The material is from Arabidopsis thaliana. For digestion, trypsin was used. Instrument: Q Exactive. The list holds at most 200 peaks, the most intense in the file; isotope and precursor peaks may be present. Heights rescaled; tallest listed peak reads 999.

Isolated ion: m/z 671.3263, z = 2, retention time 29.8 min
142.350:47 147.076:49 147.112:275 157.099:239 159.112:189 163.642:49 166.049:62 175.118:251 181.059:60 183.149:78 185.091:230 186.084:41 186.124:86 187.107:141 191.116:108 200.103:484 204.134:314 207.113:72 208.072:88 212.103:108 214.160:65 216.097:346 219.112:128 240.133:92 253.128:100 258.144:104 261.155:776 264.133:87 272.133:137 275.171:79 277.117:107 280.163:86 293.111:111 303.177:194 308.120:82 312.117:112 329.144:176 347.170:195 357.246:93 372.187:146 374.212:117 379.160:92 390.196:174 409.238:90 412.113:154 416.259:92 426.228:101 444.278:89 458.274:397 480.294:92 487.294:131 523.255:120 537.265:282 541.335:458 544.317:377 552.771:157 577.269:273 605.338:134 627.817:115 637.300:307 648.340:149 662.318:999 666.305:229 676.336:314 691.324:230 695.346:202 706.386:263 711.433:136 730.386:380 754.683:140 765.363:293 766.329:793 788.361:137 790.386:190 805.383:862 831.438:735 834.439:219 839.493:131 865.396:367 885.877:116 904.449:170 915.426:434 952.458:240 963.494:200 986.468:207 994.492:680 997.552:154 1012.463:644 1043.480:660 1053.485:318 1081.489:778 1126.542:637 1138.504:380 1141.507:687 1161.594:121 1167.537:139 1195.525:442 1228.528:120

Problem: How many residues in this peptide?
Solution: It has 12 residues.

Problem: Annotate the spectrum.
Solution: y1 +K 147.112, y2 +G 204.134, y3 +G 261.155, y4 +E 390.196, y5 +F 537.265, y6 +E 666.305, y7 +V 765.363, b2 +RD 272.133, b5 +SAF 577.269, b6 +V 676.336, b7 +E 805.383, b8 +F 952.458, b9 +E 1081.489, b10 +G 1138.504, b11 +G 1195.525, y2-H2O 186.124, y2-NH3 187.107, y4-H2O 372.187, y10-NH3 1053.485, y11-H2O 1167.537, b7-NH3 788.361, a6 648.340, parent-H2O++ 662.318, int(FVEF) 523.255

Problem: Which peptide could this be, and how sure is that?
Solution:
  RDSAFVEFEGGK (confidence 99%)

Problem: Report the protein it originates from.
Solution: Elongator complex protein 1 (ELP1, Q9FNA4), residues 536 to 547 (not unique: other genes encoding it, 4).

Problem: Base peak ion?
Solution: The ion parent-H2O++ gives the peak at m/z 662.318; it corresponds to the whole peptide after loss of water.

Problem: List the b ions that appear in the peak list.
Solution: b2, b5, b6, b7, b8, b9, b10 and b11.